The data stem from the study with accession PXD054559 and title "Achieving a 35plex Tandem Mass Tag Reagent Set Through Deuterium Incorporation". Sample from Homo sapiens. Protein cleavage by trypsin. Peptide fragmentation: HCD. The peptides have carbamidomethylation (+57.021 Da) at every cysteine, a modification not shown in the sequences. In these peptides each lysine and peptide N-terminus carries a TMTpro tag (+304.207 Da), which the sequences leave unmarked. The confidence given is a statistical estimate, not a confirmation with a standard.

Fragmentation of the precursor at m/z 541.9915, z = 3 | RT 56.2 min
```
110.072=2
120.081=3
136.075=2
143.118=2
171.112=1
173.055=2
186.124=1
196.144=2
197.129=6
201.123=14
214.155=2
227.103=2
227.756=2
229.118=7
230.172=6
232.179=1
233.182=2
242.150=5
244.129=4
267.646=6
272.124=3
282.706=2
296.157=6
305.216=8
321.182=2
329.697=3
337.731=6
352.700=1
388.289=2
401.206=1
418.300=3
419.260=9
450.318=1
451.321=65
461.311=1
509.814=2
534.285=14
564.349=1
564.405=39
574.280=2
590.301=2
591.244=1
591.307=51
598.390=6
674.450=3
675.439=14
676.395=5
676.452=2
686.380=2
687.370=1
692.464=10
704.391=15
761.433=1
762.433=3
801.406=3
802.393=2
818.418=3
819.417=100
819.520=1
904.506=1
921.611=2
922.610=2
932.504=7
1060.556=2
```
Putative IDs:
- NDGLDIQLK [confident]
Mods: only the fixed ones; Molecular formula: C59[13C]14H124N14[15N]4O22; Precursor error: +2.3 ppm; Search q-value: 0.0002; Species: Homo sapiens; Stretches of unproven order: none
Fragment ions: 451.321 [y1] | 564.405 [y2] | 282.706 [y2²⁺] | 692.464 [y3] | 419.260 [b1] | 534.285 [b2] | 591.307 [b3] | 704.391 [b4] | 819.417 [b5] | 932.504 [b6] | 1060.556 [b7] | 674.450 [y3-H2O] | 675.439 [y3-NH3] | 574.280 [b3-NH3] | 686.380 [b4-H2O] | 687.370 [b4-NH3] | 801.406 [b5-H2O] | 802.393 [b5-NH3] | 676.395 [a4] | 904.506 [a6] | 143.118 [int(GL-CO)] | 171.112 [int(GL)] | 173.055 [int(DG)] | 201.123 [int(LD-CO)] | 214.155 [int(IQ-CO)] | 229.118 [int(LD)] | 242.150 [int(IQ)] | 305.216 [tag ion]